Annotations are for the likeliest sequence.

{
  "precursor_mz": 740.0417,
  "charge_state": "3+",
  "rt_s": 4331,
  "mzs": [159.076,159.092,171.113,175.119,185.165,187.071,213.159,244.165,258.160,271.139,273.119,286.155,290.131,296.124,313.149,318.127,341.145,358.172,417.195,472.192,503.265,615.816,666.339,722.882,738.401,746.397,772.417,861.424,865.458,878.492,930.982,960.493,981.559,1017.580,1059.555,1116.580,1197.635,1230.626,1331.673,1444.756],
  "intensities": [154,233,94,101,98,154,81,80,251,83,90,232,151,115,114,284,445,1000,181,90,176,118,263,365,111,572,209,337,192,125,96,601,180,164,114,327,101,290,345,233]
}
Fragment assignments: 503.265 = y4; 746.397 = y6 +SR; 861.424 = y7 +D; 960.493 = y8 +V; 1059.555 = y9 +V; 1116.580 = y10 +G; 1230.626 = y11 +N; 615.816 = y11(2+); 1331.673 = y12 +T; 666.339 = y12(2+); 1444.756 = y13 +L; 722.882 = y13(2+); 772.417 = y14(2+) +V; 865.458 = y15(2+) +W; 930.982 = y16(2+) +M; 187.071 = b2 +DA; 358.172 = b3 +K[+43.0058]; 341.145 = b3-17; 159.076 = a2; 185.165 = VL-28 internal; 213.159 = VL internal; 258.160 = WV-28 internal; 271.139 = NGV internal; 273.119 = TNG internal; 286.155 = WV internal; 290.131 = MW-28 internal; 318.127 = MW internal; 417.195 = MWV internal; 159.092 = immonium W
Candidate sequences:
  DAK[+43.0058]MWVLTNGVVDSRPC[+57.0215]VK, 90%
Calculated monoisotopic mass: 2217.1034 Da | Precursor mass error: -0.1 ppm | Matched intensity: 86% | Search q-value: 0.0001 | Order taken from the database: D1-A2, S14-R15, P16-K19

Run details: Organism(s): Dreissena polymorpha. Peptides were generated by digestion with trypsin. The instrument was Q Exactive.